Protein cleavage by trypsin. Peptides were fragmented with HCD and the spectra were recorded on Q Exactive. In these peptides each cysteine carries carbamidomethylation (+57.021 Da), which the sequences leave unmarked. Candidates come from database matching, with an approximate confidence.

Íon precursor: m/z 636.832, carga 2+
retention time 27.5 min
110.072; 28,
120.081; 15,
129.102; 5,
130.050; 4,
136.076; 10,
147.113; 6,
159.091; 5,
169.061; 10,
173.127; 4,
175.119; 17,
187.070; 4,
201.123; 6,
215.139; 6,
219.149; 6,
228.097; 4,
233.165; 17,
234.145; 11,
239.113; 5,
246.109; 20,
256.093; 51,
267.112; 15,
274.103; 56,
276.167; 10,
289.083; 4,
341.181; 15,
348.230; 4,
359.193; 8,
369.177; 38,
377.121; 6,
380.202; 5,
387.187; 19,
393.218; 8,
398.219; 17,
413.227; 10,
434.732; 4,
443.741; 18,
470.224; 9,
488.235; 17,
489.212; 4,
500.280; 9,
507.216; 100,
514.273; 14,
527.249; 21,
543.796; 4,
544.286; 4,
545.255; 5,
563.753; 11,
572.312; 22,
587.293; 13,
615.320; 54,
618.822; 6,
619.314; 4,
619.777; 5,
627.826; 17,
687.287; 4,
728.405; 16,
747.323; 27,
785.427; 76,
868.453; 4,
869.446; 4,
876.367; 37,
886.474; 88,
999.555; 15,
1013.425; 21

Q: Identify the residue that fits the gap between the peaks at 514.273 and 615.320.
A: A gap of 101.047 fits threonine (T), residue mass 101.048.

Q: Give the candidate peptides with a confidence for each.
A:
1) [Acetyl]-SGSLTGITTHTR [99%]

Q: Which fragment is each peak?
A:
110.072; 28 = imm H,
120.081; 15 = unknown,
129.102; 5 = unknown,
130.050; 4 = b1,
136.076; 10 = unknown,
147.113; 6 = unknown,
159.091; 5 = unknown,
169.061; 10 = b2-H2O,
173.127; 4 = int. SL-CO,
175.119; 17 = y1,
187.070; 4 = b2,
201.123; 6 = int. SL,
215.139; 6 = int. LT,
219.149; 6 = unknown,
228.097; 4 = unknown,
233.165; 17 = unknown,
234.145; 11 = unknown,
239.113; 5 = int. TH,
246.109; 20 = a3,
256.093; 51 = b3-H2O,
267.112; 15 = unknown,
274.103; 56 = b3,
276.167; 10 = y2,
289.083; 4 = unknown,
341.181; 15 = unknown,
348.230; 4 = unknown,
359.193; 8 = a4,
369.177; 38 = b4-H2O,
377.121; 6 = unknown,
380.202; 5 = unknown,
387.187; 19 = b4,
393.218; 8 = y7(2+),
398.219; 17 = unknown,
413.227; 10 = y3,
434.732; 4 = y8-H2O(2+),
443.741; 18 = y8(2+),
470.224; 9 = b5-H2O,
488.235; 17 = b5,
489.212; 4 = unknown,
500.280; 9 = y9(2+),
507.216; 100 = unknown,
514.273; 14 = y4,
527.249; 21 = b6-H2O,
543.796; 4 = y10(2+),
544.286; 4 = unknown,
545.255; 5 = b6,
563.753; 11 = unknown,
572.312; 22 = y11(2+),
587.293; 13 = unknown,
615.320; 54 = y5,
618.822; 6 = unknown,
619.314; 4 = unknown,
619.777; 5 = unknown,
627.826; 17 = precursor-H2O(2+),
687.287; 4 = unknown,
728.405; 16 = y6,
747.323; 27 = unknown,
785.427; 76 = y7,
868.453; 4 = unknown,
869.446; 4 = y8-NH3,
876.367; 37 = unknown,
886.474; 88 = y8,
999.555; 15 = y9,
1013.425; 21 = unknown
Probable co-eluting peptide: FLHECPWER (2+, m/z 637.29): 398.22 is b3 | 587.29 is y4 | 687.29 is b5 | 747.32 is y5 | 876.37 is y6 | 1013.43 is y7